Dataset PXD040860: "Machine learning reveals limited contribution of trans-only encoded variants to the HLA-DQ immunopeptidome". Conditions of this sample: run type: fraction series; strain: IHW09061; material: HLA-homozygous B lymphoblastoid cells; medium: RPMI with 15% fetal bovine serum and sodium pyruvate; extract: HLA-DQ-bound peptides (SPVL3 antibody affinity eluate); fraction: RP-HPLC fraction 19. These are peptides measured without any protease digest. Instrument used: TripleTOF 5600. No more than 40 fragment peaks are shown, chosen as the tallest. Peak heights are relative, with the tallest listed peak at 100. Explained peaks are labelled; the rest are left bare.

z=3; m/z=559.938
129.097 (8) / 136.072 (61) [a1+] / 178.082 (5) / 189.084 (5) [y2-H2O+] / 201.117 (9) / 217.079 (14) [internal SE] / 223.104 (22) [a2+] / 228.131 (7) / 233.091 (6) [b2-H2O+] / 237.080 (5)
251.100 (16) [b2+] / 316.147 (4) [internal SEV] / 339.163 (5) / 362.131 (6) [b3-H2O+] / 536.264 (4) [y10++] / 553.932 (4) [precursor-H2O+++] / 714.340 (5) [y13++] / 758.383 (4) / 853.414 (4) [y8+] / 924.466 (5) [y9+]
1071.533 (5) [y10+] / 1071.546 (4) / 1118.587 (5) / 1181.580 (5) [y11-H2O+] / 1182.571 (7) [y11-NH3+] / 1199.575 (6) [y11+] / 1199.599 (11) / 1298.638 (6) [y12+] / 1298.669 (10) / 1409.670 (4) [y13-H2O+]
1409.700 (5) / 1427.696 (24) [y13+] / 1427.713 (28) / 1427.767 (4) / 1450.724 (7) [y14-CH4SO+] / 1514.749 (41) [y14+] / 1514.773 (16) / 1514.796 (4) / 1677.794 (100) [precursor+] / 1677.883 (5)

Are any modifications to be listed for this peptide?
Yes. Present: oxidation on M10.

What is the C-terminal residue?
Threonine [T].

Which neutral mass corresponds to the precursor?
(m/z − 1.00728) × 3 = 1676.792 Da.

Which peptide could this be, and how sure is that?
YSEVQFADKM[Oxidation]GKAST
Assignment confidence: 0.99
Lower-ranked matches: none in contention

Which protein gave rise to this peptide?
SLAM family member 5 (CD84, Q9UIB8), residues 316 to 330.

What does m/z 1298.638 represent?
m/z 1298.638 is due to y12+, that is, the last 12 residues (VQFADKMGKAST), charge 1+.